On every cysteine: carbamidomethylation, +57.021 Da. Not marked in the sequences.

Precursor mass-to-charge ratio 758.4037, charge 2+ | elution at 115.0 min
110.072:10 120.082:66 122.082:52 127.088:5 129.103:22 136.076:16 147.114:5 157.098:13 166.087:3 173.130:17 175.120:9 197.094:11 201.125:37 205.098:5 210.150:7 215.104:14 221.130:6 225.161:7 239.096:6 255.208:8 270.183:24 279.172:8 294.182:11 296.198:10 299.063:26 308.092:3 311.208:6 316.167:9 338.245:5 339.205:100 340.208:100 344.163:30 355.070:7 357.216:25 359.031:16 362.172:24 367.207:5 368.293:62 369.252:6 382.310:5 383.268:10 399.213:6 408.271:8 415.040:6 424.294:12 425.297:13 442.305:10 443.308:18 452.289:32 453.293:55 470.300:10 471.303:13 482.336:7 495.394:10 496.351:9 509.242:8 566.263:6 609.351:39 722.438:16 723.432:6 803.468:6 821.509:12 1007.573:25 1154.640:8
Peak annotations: y1 +R = 175.120, y3 +HS = 399.213, y5 +PI = 609.351, y6 +L = 722.438, y7 +V = 821.509, y9 +GE = 1007.573, y10 +F = 1154.640, b2 +[+42.0106]-AT = 215.104, b3 +F = 362.172, b4 +F = 509.242, b5 +G = 566.263, b2-18 = 197.094, b3-18 = 344.163, imm H = 110.072, imm F = 120.082
Match: [+42.0106]-ATFFGEVLPIHSR - 0.99
Formula: C71H106N18O19; Theoretical neutral mass: 1514.7882 Da; Precursor mass error: +3.1 ppm; Matched intensity: 25%; Cleavages seen: 9 of 12; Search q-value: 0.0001; Protein: Proteasome assembly chaperone 1 (8027768, B7PC91); Location: 2-14; Protein's organism: Ixodes scapularis; Precursor neutral mass: 1514.793 Da; Stretches of unproven order: A1-T2, P9-I10, H11-S12

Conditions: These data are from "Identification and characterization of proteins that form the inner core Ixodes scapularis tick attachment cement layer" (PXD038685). Species in the dataset: Ixodes scapularis and Oryctolagus cuniculus. Sample conditions: extract: urea protein extract, trypsin digest. Protease for the digest: trypsin. MS/MS acquired on Q Exactive HF.